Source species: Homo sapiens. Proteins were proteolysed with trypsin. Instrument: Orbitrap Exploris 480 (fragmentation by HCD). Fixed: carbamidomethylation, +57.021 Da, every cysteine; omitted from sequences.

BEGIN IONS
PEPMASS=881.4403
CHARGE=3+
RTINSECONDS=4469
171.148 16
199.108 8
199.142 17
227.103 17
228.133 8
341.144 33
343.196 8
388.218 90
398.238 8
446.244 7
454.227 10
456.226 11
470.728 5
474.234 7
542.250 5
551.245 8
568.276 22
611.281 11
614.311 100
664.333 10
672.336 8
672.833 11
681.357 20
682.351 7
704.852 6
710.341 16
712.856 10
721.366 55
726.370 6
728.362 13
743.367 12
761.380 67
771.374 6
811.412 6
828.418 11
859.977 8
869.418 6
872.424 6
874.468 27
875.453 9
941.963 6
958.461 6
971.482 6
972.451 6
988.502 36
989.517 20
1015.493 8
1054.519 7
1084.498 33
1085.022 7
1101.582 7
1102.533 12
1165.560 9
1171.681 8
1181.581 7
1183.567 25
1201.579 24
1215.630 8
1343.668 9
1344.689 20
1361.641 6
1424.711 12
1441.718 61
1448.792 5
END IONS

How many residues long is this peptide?
27 residues long.

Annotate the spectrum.
388.218  y4
614.311  y6 +PE
761.380  y7 +F
874.468  y8 +L
988.502  y9 +N
1101.582  y10 +L
1215.630  y11 +N
1344.689  y12 +E
672.833  y12²⁺
1441.718  y13 +P
721.366  y13²⁺
1085.022  y22²⁺
199.142  b2 +VV
343.196  b4 +GS
474.234  b5 +M
672.336  b7 +PT
743.367  b8 +A
958.461  b11 +GSA
1015.493  b12 +G
1102.533  b13 +S
1201.579  b14 +V
971.482  y9-NH3
664.333  y12-NH3²⁺
1424.711  y13-NH3
712.856  y13-NH3²⁺
941.963  y19-NH3²⁺
456.226  b5-H2O
869.418  b10-H2O
1084.498  b13-H2O
1183.567  b14-H2O
171.148  a2
446.244  a5
199.108  internal PT
227.103  internal PE
228.133  internal NL
341.144  internal PEN
454.227  internal PENL
681.357  internal PENLNL

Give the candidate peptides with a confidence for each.
VVGSMPTAGSAGSVPENLNLFPEPGSK (firm)

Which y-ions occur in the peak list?
y4, y6, y7, y8, y9, y10, y11, y12, y13 and y22.

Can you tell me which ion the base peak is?
The peak at m/z 614.311 is the ion y6, which here means the last 6 residues (PEPGSK), charge 1+.

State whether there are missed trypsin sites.
Missed cleavages: none.